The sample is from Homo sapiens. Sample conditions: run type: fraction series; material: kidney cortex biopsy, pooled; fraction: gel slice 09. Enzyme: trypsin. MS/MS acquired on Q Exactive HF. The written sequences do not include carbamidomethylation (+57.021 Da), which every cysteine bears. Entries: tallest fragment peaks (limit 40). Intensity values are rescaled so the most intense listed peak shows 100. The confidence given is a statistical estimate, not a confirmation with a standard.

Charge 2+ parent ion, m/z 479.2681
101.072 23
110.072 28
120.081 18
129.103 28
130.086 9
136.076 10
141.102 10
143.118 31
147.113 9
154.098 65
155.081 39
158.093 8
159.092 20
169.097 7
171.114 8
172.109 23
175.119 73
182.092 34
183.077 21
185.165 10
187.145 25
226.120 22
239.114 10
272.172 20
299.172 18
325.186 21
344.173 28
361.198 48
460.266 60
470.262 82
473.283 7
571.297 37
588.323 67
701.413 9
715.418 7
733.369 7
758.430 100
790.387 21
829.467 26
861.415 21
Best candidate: QAGLQVWR, probability 0.99
PTMs: none
Error: +2.6 ppm
Intensity explained: 65%
Cleavages seen: 7 of 7
Peak assignments: 101.072 -> a(1), 143.118 -> int. GL-CO, 158.093 -> y(1)-NH3, 159.092 -> W immonium, 171.114 -> int. GL, 172.109 -> a(2), 175.119 -> y(1), 182.092 -> b(2)-H2O, 183.077 -> b(2)-NH3, 239.114 -> b(3)-H2O, 299.172 -> int. GLQ, 344.173 -> y(2)-NH3, 361.198 -> y(2), 460.266 -> y(3), 470.262 -> p-H2O²⁺, 571.297 -> y(4)-NH3, 588.323 -> y(4), 701.413 -> y(5), 758.430 -> y(6), 829.467 -> y(7)